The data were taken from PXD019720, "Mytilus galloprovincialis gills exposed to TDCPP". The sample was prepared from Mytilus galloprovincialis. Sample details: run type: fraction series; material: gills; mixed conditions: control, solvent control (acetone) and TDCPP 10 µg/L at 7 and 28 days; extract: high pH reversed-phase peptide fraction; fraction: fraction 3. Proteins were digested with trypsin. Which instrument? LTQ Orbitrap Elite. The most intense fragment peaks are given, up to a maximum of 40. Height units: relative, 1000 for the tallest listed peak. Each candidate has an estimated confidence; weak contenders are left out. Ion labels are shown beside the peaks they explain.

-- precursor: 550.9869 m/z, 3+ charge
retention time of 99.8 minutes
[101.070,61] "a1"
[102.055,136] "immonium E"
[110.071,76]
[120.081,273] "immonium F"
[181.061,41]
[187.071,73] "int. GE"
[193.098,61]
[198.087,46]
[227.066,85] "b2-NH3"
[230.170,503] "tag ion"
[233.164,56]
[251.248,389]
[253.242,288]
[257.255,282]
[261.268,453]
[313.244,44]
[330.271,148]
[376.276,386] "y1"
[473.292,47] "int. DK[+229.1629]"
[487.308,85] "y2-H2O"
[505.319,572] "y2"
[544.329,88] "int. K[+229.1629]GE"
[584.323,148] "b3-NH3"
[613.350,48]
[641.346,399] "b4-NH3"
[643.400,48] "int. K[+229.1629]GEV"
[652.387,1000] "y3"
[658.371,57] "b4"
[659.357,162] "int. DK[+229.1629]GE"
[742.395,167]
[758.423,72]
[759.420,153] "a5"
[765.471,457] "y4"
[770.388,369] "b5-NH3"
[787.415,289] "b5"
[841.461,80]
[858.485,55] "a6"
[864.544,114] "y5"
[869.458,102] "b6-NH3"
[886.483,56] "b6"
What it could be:
#1 QDK[+229.1629]GEVLFEK[+229.1629] | 0.99
Modified residues: a TMT 6/10/11-plex tag on K3 and a TMT 6/10/11-plex tag on K10
Mass error: -0.3 ppm
Share of listed intensity explained: 72%
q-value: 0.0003
Neutral mass: 1649.939 Da
Residues whose order the peaks leave open: Q1-G4